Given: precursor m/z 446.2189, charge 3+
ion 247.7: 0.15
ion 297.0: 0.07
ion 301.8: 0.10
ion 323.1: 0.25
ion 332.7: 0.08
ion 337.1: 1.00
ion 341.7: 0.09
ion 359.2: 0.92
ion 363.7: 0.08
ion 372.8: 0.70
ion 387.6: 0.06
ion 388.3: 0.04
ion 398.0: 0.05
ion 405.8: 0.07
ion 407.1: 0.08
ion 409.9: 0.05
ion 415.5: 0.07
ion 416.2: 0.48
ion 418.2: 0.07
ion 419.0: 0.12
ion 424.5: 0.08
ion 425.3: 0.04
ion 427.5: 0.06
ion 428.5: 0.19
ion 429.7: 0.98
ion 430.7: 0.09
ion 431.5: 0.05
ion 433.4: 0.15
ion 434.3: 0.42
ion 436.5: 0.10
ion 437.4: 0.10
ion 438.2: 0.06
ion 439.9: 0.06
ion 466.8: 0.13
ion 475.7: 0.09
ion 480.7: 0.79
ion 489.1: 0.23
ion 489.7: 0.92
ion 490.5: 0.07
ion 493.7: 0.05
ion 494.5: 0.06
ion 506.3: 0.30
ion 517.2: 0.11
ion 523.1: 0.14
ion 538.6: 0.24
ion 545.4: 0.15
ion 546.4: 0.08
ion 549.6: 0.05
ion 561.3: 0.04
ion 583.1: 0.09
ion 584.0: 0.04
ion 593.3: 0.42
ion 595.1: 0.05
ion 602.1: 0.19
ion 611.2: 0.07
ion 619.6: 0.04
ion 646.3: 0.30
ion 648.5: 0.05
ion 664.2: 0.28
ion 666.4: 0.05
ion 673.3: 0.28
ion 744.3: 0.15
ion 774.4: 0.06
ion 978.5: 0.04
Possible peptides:
#1 RPGSM[+15.9949]GAASFPSR - 99%
Calculated monoisotopic mass: 1335.6354 Da
Mass error: -0.4 ppm
Explained intensity: 55%
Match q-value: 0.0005
Source protein: Large ribosomal subunit protein uL3 (rplC, A0A2T5IPA3)
Location: 142-154
Organism: Trichococcus patagoniensis
Precursor neutral mass: 1335.635 Da
Marked peaks:
301.8: b6(2+)
332.7: y6(2+)
337.1: b7(2+)
359.2: y3
363.7: b8-H2O(2+)
372.8: b8(2+)
416.2: b9(2+)
480.7: b10-H2O(2+)
489.7: b10(2+)
506.3: y4
538.6: b11(2+)
593.3: y5
664.2: y6
673.3: b7
744.3: b8
774.4: y8-H2O
978.5: b10

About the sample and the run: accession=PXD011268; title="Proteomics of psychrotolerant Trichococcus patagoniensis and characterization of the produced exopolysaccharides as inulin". This one is from Trichococcus patagoniensis. Conditions of this sample: strain: DSM 18806T; material: cells; treatment: growth at 30 °C; extract: French press lysate, in-gel tryptic digest; fraction: gel slice d. The digesting enzyme was trypsin. The mass spectrometer used was LTQ Orbitrap, with CID as the fragmentation method. Low-resolution MS/MS; allow 0.5 m/z on fragment masses.